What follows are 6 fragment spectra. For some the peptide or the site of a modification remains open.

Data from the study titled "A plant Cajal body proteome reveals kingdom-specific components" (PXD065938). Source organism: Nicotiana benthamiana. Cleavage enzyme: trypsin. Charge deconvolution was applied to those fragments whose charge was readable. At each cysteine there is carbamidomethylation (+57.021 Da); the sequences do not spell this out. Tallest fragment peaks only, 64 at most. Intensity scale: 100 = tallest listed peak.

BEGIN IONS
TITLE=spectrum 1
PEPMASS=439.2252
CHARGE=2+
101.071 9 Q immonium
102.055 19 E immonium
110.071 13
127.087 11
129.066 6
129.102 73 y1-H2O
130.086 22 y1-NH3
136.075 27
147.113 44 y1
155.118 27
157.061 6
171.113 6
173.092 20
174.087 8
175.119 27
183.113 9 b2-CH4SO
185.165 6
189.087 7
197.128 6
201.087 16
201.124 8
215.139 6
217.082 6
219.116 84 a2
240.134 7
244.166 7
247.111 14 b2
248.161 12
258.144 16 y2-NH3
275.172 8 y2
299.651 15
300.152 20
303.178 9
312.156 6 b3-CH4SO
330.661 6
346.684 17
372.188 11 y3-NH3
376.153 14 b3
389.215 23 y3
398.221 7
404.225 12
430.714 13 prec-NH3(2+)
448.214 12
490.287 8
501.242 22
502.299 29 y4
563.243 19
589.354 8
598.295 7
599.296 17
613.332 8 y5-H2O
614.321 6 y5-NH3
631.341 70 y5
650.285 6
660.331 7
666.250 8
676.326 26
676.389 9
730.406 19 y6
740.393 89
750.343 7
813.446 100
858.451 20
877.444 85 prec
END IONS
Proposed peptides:
1. M[+15.9949]VEINQK - 99%

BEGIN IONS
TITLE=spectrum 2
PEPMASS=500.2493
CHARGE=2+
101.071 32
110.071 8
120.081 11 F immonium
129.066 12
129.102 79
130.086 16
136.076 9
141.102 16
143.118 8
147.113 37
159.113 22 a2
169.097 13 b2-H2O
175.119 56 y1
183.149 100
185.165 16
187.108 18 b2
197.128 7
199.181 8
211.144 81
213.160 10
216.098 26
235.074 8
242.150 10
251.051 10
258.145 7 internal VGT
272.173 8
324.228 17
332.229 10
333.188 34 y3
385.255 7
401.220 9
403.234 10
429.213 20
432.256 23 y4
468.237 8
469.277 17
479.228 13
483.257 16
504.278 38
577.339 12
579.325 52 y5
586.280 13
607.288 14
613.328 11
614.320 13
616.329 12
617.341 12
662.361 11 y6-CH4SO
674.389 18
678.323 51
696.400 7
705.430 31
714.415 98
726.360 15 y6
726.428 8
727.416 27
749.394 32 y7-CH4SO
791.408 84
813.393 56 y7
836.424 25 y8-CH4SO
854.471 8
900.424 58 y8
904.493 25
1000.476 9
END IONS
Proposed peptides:
1. VSSM[+15.9949]FVGTR - 98%

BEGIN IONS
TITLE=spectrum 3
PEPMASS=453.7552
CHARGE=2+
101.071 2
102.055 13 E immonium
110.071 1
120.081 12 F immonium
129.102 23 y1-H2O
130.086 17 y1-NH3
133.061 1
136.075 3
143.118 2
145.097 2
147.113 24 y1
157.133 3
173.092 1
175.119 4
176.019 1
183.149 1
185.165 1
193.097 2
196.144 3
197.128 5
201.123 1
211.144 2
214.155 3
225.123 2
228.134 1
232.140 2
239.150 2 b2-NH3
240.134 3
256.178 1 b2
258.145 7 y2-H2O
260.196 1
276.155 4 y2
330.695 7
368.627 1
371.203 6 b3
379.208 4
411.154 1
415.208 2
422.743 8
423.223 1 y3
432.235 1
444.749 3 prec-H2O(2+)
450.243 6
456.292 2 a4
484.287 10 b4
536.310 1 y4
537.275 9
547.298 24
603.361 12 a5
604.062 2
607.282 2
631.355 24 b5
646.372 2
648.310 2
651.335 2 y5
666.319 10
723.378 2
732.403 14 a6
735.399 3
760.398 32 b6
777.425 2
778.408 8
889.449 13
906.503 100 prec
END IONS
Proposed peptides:
1. VRDLFEK - 80%

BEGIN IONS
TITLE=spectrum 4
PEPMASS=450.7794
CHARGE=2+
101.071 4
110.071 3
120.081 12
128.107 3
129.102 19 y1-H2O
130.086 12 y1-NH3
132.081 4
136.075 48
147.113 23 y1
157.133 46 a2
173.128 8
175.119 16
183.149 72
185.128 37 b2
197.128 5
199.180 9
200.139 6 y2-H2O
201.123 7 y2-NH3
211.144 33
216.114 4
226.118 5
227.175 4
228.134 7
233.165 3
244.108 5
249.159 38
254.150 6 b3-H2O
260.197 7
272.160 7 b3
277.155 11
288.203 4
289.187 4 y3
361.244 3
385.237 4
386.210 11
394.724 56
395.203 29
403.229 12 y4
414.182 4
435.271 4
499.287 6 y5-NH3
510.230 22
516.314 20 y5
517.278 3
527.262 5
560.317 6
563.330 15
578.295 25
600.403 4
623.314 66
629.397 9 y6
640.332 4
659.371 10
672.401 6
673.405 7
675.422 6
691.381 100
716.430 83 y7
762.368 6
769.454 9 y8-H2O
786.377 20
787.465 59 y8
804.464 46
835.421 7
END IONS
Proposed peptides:
1. IASLLNAAK - 99%

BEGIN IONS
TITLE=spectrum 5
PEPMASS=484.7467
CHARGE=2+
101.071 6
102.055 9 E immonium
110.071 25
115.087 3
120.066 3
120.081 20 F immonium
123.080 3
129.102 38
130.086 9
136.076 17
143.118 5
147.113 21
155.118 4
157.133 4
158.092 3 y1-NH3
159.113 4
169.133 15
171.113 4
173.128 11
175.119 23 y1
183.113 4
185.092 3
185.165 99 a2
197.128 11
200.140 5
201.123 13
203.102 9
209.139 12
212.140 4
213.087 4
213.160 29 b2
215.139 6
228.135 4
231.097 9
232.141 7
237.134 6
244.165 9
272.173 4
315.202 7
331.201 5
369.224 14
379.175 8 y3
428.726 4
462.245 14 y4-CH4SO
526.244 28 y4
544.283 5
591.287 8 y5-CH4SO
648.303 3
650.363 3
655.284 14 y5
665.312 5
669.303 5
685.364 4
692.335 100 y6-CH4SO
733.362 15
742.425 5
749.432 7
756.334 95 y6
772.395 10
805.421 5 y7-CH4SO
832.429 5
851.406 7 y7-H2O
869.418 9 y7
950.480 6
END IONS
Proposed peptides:
1. VITEFGM[+15.9949]R - 95%

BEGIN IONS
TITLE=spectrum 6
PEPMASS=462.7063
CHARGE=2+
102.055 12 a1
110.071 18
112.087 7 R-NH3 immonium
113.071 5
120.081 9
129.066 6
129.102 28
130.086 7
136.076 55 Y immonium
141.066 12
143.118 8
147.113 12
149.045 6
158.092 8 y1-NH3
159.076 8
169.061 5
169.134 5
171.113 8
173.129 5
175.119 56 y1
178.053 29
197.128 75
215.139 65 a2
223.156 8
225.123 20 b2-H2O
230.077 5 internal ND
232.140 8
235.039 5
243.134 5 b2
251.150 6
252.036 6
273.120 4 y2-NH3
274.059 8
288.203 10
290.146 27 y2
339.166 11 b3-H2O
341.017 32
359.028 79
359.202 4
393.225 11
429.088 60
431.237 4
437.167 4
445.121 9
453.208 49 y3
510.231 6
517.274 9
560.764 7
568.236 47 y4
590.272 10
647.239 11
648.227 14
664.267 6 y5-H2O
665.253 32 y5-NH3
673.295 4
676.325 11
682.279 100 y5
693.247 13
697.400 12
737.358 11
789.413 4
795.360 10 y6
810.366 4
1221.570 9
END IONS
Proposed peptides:
1. ELNDYDR - 98%